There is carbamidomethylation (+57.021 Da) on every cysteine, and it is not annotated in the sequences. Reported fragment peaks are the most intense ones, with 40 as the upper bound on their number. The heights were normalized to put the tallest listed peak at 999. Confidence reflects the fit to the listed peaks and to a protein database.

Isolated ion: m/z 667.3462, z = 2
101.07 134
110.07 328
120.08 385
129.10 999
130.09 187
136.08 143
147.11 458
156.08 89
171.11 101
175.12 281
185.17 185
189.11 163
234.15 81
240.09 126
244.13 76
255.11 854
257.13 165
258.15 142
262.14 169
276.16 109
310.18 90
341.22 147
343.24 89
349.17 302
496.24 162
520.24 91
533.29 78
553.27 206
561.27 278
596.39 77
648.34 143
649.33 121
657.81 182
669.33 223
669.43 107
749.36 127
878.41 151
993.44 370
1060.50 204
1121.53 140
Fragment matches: y1 +R = 175.12 | y5 = 533.29 | y7 +SE = 749.36 | y8 +E = 878.41 | y9 +D = 993.44 | y10 +K = 1121.53 | y10^2+ = 561.27 | b10 = 1060.50 | a2 = 185.17
What it could be:
1. VLKDESEAGMVR, very strong, 99%
Mass error: +5.3 ppm
Bonds covered: 7 of 11
Protein: Deoxyhypusine hydroxylase (LIA1, Q59Z14)
Species: Candida albicans
Residues the ladder does not order: V1-L2, S6-E7, A8-M10

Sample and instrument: Material from Candida albicans was analysed. Recorded for this sample: material: isolated mitochondria; extract: FASP trypsin digest. Digestion: trypsin. The instrument was LTQ Orbitrap Elite, and the fragmentation method was HCD.